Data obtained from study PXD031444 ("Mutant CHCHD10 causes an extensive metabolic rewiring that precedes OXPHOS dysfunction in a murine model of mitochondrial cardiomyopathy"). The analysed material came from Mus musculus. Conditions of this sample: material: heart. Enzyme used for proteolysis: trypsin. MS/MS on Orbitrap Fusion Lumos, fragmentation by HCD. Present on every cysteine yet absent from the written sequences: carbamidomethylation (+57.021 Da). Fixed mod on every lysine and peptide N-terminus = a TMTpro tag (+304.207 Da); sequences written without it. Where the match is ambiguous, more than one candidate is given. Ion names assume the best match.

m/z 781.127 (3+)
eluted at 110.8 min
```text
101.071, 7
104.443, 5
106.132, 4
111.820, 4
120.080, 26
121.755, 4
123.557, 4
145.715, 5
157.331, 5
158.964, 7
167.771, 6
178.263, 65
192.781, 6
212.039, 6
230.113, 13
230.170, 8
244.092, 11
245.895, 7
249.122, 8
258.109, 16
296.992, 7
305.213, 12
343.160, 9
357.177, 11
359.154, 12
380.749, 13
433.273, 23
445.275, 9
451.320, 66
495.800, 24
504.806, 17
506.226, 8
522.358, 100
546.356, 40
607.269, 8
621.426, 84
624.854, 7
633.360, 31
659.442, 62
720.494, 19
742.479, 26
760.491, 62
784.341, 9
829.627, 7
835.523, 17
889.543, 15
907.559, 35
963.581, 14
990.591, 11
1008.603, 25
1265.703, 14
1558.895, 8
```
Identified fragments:
101.071  imm(Q)
120.080  imm(F)
230.113  TQ internal
244.092  QD internal
249.122  TF internal
258.109  QE internal
305.213  intact tag
343.160  QDV internal
357.177  LQD internal
359.154  TQE internal
433.273  b(1)+
451.320  y(1)+
506.226  FTQE internal
522.358  y(2)+
546.356  b(2)+
621.426  y(3)+
659.442  b(3)+
720.494  y(4)+
742.479  b(4)-H2O+
760.491  b(4)+
835.523  y(5)+
889.543  b(5)-H2O+
907.559  b(5)+
963.581  y(6)+
990.591  b(6)-H2O+
1008.603  b(6)+
1265.703  b(8)+
Candidates, best first:
#1 QLITFTQELQDVVAK, 99%
Mods: only the fixed ones
Molecular formula: C94[13C]14H179N21[15N]4O31
Intensity explained: 73%
Observed mass: 2340.359 Da
Order not fixed by the main ion series: Q7-E8